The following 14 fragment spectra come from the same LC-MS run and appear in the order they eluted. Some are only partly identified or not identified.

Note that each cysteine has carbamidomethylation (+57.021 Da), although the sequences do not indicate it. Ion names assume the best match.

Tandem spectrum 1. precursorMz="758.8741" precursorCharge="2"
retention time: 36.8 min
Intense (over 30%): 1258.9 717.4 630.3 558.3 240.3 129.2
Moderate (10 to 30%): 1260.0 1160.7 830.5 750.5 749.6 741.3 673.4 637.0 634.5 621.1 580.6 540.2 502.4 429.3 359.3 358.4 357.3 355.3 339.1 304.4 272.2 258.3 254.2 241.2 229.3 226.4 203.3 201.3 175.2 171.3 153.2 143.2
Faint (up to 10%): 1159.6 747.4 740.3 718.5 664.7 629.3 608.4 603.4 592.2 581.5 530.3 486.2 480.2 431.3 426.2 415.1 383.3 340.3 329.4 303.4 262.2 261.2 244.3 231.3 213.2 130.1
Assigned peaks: 175.2 [y1 +R], 303.4 [y3 +GA], 431.3 [y4 +Q], 502.4 [y5 +A], 603.4 [y6 +T], 630.3 [y12++], 258.3 [b2 +KE], 355.3 [b3 +P], 486.2 [b4 +M], 229.3 [y2-NH3], 240.3 [b2-H2O]
Hits:
- KEPMEALN[+0.9840]TAQGAR [very weak]
- KEPMEALNTAQGAR picked at isotope +1 [very weak]
The extra dalton could be deamidation or an isotope peak.
Measured neutral mass: 1515.734 Da

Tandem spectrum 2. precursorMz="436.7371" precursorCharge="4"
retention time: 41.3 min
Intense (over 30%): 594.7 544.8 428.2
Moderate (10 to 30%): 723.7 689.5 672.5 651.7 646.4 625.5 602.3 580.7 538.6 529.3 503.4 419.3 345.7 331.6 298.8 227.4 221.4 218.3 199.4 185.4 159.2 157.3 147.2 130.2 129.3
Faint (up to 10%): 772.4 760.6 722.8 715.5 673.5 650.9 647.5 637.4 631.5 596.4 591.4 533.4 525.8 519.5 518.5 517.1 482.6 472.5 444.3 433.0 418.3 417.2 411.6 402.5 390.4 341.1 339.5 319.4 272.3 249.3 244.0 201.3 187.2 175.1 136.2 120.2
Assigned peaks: 147.2 [y1 +K], 218.3 [y2 +A], 319.4 [y3 +T], 390.4 [y4 +A], 544.8 [y6 +GP], 418.3 [y9++ +GPH], 503.4 [y11++ +LG], 651.7 [y14++ +PQA], 723.7 [y16++ +GS], 772.4 [y17++ +P], 538.6 [b6], 129.3 [y1-H2O], 201.3 [y2-NH3], 760.6 [y8-H2O]
Hits:
- AQPGSPQALGGPHGPATAK picked at isotope +2 [moderate]
- SLTDLNQDPSRVLSAK [very weak]
Different peptides fit this precursor.
Measured neutral mass: 1742.919 Da (M+2 peak)

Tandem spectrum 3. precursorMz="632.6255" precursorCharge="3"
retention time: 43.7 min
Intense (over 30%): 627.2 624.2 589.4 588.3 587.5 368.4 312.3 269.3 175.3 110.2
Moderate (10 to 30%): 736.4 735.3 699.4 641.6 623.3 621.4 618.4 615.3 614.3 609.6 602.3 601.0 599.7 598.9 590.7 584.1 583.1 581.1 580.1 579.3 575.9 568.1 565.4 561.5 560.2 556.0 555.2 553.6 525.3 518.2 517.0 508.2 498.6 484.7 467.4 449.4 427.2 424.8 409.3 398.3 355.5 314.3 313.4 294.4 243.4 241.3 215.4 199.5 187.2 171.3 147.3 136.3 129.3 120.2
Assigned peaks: 175.3 [y1 +R], 312.3 [y2 +H], 427.2 [y3 +N[+0.9840]], 587.5 [y4 +C], 589.4 [y14+++], 269.3 [b2 +MH], 398.3 [b3 +E], 243.4 [b4++ +S], 368.4 [b6++ +LH], 498.6 [b8++ +LF], 598.9 [b10++ +NS], 467.4 [b4-H2O], 241.3 [a2], 294.4 [y2-H2O or y4++], 110.2 [imm. H], 120.2 [imm. F]
Hits:
- MHESLHLFNSICN[+0.9840]HR [strong]
Formula: C80H122N26O24S2 | Mass error: -1.1 ppm | Measured neutral mass: 1894.855 Da

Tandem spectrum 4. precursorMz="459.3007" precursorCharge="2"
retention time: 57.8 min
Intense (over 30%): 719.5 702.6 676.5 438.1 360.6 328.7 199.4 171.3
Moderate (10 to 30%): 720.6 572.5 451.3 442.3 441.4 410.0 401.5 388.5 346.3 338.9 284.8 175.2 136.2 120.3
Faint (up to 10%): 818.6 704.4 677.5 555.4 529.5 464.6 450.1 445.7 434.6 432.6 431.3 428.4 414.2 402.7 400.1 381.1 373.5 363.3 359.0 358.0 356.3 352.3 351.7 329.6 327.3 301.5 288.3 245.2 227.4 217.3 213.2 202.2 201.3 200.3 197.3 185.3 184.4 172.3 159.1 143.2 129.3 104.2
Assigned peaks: 175.2 [y1 +R], 288.3 [y2 +L], 401.5 [y3 +I], 572.5 [y4 +K[+43.0058]], 719.5 [y5 +F], 360.6 [y5++], 818.6 [y6 +V], 410.0 [y6++], 199.4 [b2 +VV], 346.3 [b3 +F], 555.4 [y4-NH3], 171.3 [a2], 120.3 [imm. F], 720.6 [y5 13C]
Hits:
- VVFK[+43.0058]ILR [strong]
Formula: C44H76N12O9 | Mass error: +1.1 ppm | Organism: Mus musculus | Measured neutral mass: 916.587 Da

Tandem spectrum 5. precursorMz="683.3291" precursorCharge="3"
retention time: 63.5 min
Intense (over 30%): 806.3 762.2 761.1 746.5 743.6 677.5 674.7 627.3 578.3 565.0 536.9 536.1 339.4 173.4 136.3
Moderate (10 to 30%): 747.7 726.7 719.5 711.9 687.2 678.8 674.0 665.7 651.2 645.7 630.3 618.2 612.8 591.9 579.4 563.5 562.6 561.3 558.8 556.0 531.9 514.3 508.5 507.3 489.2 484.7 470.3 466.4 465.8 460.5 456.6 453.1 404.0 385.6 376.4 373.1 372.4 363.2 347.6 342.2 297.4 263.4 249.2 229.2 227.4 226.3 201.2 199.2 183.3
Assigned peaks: 562.6 [y4], 746.5 [y6 +AL], 565.0 [y10++], 578.3 [b7], 339.4 [b8++ +V], 404.0 [b9++ +E], 460.5 [b10++ +L], 489.2 [b11++ +G], 687.2 [b15++], 743.6 [b16++ +L], 579.4 [b7 13C], 747.7 [y6 13C]
Hits:
- HGGGPGDVELGPLDALEEER picked at isotope +1 [very weak]
Measured neutral mass: 2046.965 Da (M+1 peak)

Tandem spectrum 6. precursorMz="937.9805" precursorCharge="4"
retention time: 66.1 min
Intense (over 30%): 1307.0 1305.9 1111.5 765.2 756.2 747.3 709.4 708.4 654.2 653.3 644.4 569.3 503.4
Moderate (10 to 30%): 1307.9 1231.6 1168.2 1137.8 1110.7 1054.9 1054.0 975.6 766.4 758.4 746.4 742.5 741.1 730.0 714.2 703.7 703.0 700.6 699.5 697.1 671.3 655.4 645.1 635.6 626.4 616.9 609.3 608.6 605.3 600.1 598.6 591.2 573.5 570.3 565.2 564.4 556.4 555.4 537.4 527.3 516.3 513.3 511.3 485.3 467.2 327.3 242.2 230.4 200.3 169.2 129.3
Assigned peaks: 605.3 [y5], 742.5 [y6 +H], 1137.8 [y10], 569.3 [y10++], 1305.9 [y12 +PA], 1054.0 [y21++], 1110.7 [y22++ +I], 741.1 [y22+++], 1231.6 [y24++ +QI], 230.4 [b2 +TK], 503.4 [b5 +GDT], 671.3 [b7 +PA], 758.4 [b8 +S], 573.5 [b13++], 644.4 [b15++ +AA], 708.4 [b16++ +Q], 765.2 [b17++ +I], 129.3 [y1-H2O], 653.3 [y12++ or b7-H2O], 1307.0 [y12 13C]
Hits:
- TKGDTPASAASTGAAQIISAAGDTLSVPAPAVQHEDTIK picked at isotope +1 [moderate]
- TKGDTPASAASTGAAQ[+0.9840]IISAAGDTLSVPAPAVQHEDTIK [very weak]
The extra dalton could be deamidation or an isotope peak.
Organism: Mus musculus | Measured neutral mass: 3747.893 Da (M+1 peak)

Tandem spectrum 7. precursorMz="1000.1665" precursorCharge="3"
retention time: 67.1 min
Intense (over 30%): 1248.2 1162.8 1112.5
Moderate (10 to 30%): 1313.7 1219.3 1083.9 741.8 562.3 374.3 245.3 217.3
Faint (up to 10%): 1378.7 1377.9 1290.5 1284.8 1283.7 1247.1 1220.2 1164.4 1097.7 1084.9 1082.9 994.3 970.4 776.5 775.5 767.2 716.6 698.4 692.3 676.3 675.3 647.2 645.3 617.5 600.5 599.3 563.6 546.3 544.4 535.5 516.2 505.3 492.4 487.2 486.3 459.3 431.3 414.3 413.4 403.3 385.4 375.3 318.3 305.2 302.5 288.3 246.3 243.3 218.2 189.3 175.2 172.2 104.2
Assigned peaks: 175.2 [y1 +R], 492.4 [y4 +AVF], 1083.9 [y19++], 1112.5 [y20++ +G], 741.8 [y20+++], 1162.8 [y21++ +T], 1219.3 [y22++ +I], 1377.9 [y25++ +EMG], 245.3 [b2 +ML], 374.3 [b3 +E], 505.3 [b4 +M], 562.3 [b5 +G], 675.3 [b6 +I], 776.5 [b7 +T], 305.2 [y2-NH3], 403.3 [y3-H2O], 217.3 [a2], 375.3 [b3 13C], 676.3 [b6 13C]
Hits:
- MLEMGITGPEGHVLSR[+0.9840]PEELEAEAVFR [very weak]
- MLEMGITGPEGHVLSRPEELEAEAVFR picked at isotope +1 [very weak]
The extra dalton could be deamidation or an isotope peak.
Measured neutral mass: 2997.478 Da

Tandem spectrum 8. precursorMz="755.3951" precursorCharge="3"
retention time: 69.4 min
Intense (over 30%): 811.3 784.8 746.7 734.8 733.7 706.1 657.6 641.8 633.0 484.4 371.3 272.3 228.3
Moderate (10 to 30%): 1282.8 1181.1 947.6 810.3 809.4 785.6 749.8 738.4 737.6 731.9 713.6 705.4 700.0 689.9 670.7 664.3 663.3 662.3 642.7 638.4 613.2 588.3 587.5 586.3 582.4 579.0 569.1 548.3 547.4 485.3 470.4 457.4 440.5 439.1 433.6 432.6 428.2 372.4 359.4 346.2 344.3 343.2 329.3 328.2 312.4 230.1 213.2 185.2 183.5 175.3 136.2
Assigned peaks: 175.3 [y1 +R], 457.4 [y8++], 705.4 [y12++], 733.7 [y13++ +G], 784.8 [y14++ +T], 272.3 [b3 +GDV], 371.3 [b4 +V], 484.4 [b5 +I], 809.4 [y7-NH3], 485.3 [b5 13C]
Hits:
- GDVVIVLTGWRPGSGFTNTMR picked at isotope +1 [moderate]
- GDVVIVLTGWRPGSGFTN[+0.9840]TMR [very weak]
Measured neutral mass: 2263.163 Da (M+1 peak)

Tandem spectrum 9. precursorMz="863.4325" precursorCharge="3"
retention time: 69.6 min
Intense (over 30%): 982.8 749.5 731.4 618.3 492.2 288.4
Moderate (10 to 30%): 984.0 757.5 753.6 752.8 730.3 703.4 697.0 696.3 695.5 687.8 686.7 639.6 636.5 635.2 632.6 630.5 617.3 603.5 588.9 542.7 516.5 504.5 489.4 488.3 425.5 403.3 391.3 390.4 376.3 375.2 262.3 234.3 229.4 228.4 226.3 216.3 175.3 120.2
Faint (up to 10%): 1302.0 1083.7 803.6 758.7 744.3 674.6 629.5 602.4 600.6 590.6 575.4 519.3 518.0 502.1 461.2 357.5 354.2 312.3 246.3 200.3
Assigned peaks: 175.3 [y1 +R], 288.4 [y2 +L], 403.3 [y3 +D], 516.5 [y4 +I], 629.5 [y5 +L], 757.5 [y6 +Q], 982.8 [y8 +PQ], 492.2 [y8++], 1083.7 [y9 +T], 542.7 [y9++], 262.3 [b2 +NF], 425.5 [b3 +Y], 588.9 [b9++], 639.6 [b10++ +T], 803.6 [b13++ +NLT], 630.5 [b10-H2O++], 234.3 [a2], 120.2 [imm. F], 758.7 [y6 13C], 984.0 [y8 13C]
Hits:
- NFYNEHEEITNLTPQQLIDLR picked at isotope +1 [strong]
Formula: C114H175N31O38 | Measured neutral mass: 2587.276 Da (M+1 peak)

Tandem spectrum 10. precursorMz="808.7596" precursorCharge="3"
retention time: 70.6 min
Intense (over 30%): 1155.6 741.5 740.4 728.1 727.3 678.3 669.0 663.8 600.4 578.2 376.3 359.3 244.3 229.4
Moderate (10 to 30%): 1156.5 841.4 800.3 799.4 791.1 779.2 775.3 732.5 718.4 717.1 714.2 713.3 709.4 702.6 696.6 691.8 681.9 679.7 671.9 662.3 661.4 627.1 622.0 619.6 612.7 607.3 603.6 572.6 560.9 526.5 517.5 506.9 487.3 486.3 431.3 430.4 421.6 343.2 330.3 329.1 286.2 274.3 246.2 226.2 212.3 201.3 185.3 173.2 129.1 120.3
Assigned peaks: 244.3 [y2 +PK], 359.3 [y3 +D], 487.3 [y4 +Q], 600.4 [y5 +L], 841.4 [y7 +QL], 1155.6 [y21++], 286.2 [b3 +IGD], 578.2 [b11++], 678.3 [b13++ +SL], 727.3 [b14++ +V], 226.2 [y2-H2O], 431.3 [b4-H2O], 669.0 [b13-H2O++], 718.4 [b14-H2O++]
Hits:
- IGDYVQQHGGVSLVEQLLQDPK picked at isotope +1 [moderate]
- IGDYVQQ[+0.9840]HGGVSLVEQLLQDPK [very weak]
- IGDYVQ[+0.9840]QHGGVSLVEQLLQDPK [very weak]
Measured neutral mass: 2423.257 Da (M+1 peak)

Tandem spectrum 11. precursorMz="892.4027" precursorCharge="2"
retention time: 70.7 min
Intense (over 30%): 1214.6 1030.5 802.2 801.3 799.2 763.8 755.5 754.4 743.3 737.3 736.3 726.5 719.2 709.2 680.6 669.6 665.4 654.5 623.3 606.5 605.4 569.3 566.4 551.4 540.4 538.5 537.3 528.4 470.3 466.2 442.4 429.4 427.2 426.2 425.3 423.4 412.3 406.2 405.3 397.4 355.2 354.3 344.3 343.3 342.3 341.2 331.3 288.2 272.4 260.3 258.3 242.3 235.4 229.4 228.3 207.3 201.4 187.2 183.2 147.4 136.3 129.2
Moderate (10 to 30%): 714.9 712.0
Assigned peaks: 147.4 [y1 +K], 423.4 [y3 +EM[+15.9949]], 669.6 [y5 +DM], 1214.6 [y10], 229.4 [b2 +EV], 470.3 [b4 +LQ], 569.3 [b5 +V], 201.4 [a2]
Hits:
- EVLQVGEMIDDMEM[+15.9949]K picked at isotope +1 [moderate]
- EVLQVGEMIDDM[+15.9949]EMK picked at isotope +1 [very weak]
- EVLQVGEM[+15.9949]IDDMEMK picked at isotope +1 [very weak]
The site of the modification is ambiguous.
Organism: Mus musculus | Measured neutral mass: 1782.791 Da (M+1 peak)

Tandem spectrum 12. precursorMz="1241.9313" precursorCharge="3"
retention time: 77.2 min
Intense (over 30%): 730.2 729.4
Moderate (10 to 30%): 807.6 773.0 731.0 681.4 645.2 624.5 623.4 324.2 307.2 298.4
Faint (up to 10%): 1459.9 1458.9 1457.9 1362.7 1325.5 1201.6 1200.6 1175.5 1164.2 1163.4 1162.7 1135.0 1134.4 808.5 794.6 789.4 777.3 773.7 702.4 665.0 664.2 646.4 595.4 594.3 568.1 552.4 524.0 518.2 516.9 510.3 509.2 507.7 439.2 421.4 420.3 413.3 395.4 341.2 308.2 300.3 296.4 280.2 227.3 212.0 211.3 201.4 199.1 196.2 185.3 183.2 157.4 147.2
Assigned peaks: 147.2 [y1 +K], 307.2 [y2 +C], 420.3 [y3 +I], 594.3 [y5 +SS], 681.4 [y6 +S], 794.6 [y7 +L], 1457.9 [y13], 729.4 [y13++], 773.0 [y14++ +S], 300.3 [b3 +APM], 510.3 [b5 +PL], 623.4 [b6 +L], 807.6 [b8 +PS], 702.4 [b7-H2O], 624.5 [b6 13C], 808.5 [b8 13C]
Hits:
- APMPLLPSPPPPEPESSEDPISPPEPQDLSSSICK picked at isotope +1 [strong]
Formula: C163H256N38O57S2 | Organism: Mus musculus | Measured neutral mass: 3722.772 Da (M+1 peak)

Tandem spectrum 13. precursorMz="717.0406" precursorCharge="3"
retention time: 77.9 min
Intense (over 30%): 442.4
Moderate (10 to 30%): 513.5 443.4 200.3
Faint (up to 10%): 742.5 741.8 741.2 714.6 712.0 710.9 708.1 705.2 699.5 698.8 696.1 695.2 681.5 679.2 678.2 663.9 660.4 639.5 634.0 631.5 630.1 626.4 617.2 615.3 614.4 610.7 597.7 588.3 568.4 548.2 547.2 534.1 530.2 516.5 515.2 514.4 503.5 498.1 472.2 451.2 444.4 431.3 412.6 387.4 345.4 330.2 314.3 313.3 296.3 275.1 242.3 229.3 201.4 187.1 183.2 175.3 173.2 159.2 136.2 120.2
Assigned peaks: 345.4 [y3 +PTK], 442.4 [y4 +P], 513.5 [y5 +A], 626.4 [y6 +L], 200.3 [b2 +AQ], 313.3 [b3 +L], 183.2 [b2-NH3], 136.2 [imm. Y], 443.4 [y4 13C], 514.4 [y5 13C]
Hits:
- AQLSDYSDIVTTLDLAPPTK picked at isotope +1 [weak]
Measured neutral mass: 2148.100 Da (M+1 peak)

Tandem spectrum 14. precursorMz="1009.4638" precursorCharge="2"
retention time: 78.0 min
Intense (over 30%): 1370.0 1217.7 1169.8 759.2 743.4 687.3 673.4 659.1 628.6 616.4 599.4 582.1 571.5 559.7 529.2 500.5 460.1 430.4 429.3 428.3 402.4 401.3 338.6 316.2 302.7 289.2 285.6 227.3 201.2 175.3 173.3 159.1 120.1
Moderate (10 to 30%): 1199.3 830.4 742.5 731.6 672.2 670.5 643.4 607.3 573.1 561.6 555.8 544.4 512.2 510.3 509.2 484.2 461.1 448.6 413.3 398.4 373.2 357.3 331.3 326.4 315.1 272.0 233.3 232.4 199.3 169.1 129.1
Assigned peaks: 175.3 [y1 +R], 232.4 [y2 +G], 289.2 [y3 +G], 830.4 [y8], 1217.7 [y11 +QQM], 373.2 [b3 +WDA], 616.4 [b5 +EN], 687.3 [b6 +A], 484.2 [b4-H2O], 599.4 [b5-NH3], 670.5 [b6-NH3]
Hits:
- WDAENAIQQMGGQWLGGR picked at isotope +1 [weak]
- WDAENAIQQ[+0.9840]MGGQWLGGR [very weak]
- WDAENAIQ[+0.9840]QMGGQWLGGR [very weak]
- WDAEN[+0.9840]AIQQMGGQWLGGR [very weak]
Measured neutral mass: 2016.913 Da (M+1 peak)

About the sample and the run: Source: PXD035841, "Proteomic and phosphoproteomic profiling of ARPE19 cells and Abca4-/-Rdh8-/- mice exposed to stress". Organisms in this study: Homo sapiens and Mus musculus. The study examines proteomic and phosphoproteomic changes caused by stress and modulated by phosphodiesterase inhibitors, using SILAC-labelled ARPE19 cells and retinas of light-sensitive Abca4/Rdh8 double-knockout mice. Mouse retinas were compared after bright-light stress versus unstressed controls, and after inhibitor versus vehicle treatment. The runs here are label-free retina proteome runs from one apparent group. Sample conditions: genotype: Abca4-/-Rdh8-/- double knockout; material: retina. For digestion, trypsin was used. The instrument was Orbitrap Fusion Lumos, and the fragmentation method was HCD. Fragment m/z values are accurate only to about 0.5.